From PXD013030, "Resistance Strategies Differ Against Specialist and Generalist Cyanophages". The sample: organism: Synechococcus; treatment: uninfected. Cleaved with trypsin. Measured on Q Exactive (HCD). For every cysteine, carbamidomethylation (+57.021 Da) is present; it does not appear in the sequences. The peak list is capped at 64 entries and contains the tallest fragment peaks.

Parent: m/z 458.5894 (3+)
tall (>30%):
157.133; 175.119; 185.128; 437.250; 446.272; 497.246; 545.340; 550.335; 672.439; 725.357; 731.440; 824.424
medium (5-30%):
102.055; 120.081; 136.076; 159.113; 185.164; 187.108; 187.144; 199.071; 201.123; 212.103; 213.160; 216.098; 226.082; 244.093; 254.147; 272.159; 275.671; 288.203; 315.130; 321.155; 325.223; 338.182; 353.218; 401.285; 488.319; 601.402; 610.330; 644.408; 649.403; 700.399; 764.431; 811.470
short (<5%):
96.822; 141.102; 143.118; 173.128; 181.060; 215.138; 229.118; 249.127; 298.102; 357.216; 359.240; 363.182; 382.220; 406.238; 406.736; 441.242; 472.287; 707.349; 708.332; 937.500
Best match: RPQDLDVIVYR
Assignment confidence: very strong
Competing matches: n/a
Modifications: none
Calculated mass: 1372.7463 Da
Mass error: +0.1 ppm
Backbone bonds with an ion: 8 of 10
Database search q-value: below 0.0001
Order not fixed by the main ion series: R1-Q3
Explained peaks: 136.076 -> imm Y; 175.119 -> y1; 249.127 -> b4(2+); 275.671 -> y4(2+); 321.155 -> y2-NH3; 338.182 -> y2; 363.182 -> b6(2+); 382.220 -> b3; 437.250 -> y3; 497.246 -> b4; 550.335 -> y4; 610.330 -> b5; 649.403 -> y5; 707.349 -> b6-H2O; 708.332 -> b6-NH3; 725.357 -> b6; 764.431 -> y6; 824.424 -> b7